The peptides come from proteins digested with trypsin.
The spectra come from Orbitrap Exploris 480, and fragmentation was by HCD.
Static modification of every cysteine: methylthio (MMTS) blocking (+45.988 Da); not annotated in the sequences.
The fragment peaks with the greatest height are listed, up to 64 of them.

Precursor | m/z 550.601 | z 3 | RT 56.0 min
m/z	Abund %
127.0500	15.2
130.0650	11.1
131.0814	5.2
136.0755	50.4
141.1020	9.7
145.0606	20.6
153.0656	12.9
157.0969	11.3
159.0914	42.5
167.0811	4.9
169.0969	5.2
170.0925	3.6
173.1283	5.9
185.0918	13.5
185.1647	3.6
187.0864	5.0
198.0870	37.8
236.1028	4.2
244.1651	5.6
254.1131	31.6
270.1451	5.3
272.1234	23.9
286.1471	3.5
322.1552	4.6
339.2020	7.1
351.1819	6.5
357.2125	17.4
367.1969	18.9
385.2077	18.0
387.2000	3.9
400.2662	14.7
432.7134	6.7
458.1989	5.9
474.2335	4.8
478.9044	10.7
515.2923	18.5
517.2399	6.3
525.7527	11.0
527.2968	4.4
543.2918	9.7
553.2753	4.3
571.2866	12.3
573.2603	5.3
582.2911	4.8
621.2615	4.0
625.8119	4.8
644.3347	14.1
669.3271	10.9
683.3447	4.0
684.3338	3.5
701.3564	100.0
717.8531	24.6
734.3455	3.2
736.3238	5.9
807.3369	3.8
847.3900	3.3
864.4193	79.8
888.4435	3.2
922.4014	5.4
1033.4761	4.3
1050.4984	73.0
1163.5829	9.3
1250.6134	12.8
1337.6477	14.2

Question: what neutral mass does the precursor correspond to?
Take the m/z, subtract 1.00728, multiply what remains by 3, and you get 1648.781 Da.

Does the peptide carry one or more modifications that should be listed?
No.

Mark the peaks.
- y2, 244.1651
- y3, 400.2662
- y4, 515.2923
- y5, 644.3347
- y6, 701.3564
- y6++, 351.1819
- y7, 864.4193
- y7++, 432.7134
- y8, 1050.4984
- y8++, 525.7527
- y9, 1163.5829
- y9++, 582.2911
- y10, 1250.6134
- y10++, 625.8119
- y11, 1337.6477
- y11++, 669.3271
- y12++, 717.8531
- y12+++, 478.9044
- b2, 145.0606
- y6-H2O, 683.3447
- y6-NH3, 684.3338
- y7-NH3, 847.3900
- y8-NH3, 1033.4761
- y8-NH3++, 517.2399
- b2-H2O, 127.0500
- b3-H2O, 198.0870
- internal AP-CO, 141.1020
- internal PS-CO, 157.0969
- internal PS-H2O, 167.0811
- internal AP, 169.0969
- internal PS, 185.0918
- internal PSS-H2O, 254.1131
- internal PSS, 272.1234
- internal PSSI, 385.2077
- internal SIW, 387.2000
- internal GEDR, 458.1989
- internal SSIW, 474.2335
- internal PSSIW, 571.2866
- internal PSSIWY, 734.3455
- immonium Y, 136.0755
- immonium W, 159.0914

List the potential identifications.
GSAPSSIWYGEDRPK
Est. probability: 0.99
Runners-up: none found